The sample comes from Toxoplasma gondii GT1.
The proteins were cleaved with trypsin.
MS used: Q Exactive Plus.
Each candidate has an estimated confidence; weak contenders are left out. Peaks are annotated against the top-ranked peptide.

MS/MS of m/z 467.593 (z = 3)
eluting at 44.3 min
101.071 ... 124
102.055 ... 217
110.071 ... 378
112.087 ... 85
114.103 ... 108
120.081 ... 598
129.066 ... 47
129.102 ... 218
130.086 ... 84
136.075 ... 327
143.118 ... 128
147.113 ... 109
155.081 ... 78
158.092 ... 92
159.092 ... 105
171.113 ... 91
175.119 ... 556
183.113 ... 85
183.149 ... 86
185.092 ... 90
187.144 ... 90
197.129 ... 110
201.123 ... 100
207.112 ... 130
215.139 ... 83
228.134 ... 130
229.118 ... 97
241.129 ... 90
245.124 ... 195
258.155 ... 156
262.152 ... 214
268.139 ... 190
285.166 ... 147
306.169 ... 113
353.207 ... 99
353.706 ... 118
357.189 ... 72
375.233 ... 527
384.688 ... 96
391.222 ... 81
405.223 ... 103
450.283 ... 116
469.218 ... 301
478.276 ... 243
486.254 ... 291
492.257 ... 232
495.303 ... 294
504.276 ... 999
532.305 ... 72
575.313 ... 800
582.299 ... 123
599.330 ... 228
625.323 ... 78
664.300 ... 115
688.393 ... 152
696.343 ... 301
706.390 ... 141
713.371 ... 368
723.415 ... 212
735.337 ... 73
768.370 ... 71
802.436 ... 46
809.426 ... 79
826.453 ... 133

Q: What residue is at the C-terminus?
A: R (arginine).

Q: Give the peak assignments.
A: {"y1": 175.119, "y2": 262.152, "y3": 375.233, "y4": 504.276, "y5": 575.313, "y6": 688.393, "y7": 802.436, "b5": 599.330, "b6": 713.371, "b6++": 357.189, "b7": 826.453, "y1-NH3": 158.092, "y2-NH3": 245.124, "b4-NH3": 469.218, "b5-NH3": 582.299, "b6-NH3": 696.343, "b7-NH3": 809.426, "b7-NH3++": 405.223, "internal IS-H2O": 183.113, "internal IS": 201.123, "internal NL": 228.134, "imm E": 102.055, "imm R-NH3": 112.087, "imm W": 159.092}

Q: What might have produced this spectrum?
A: KGWNLNLAEISR
Confidence: almost certain, 99%

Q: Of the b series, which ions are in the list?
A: b5, b6 and b7.

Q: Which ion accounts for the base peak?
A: m/z 504.276 is due to y4, that is, the last 4 residues (EISR), charge 1+.

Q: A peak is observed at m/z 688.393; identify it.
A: m/z 688.393, ion y6, the last 6 residues (LAEISR), charge 1+.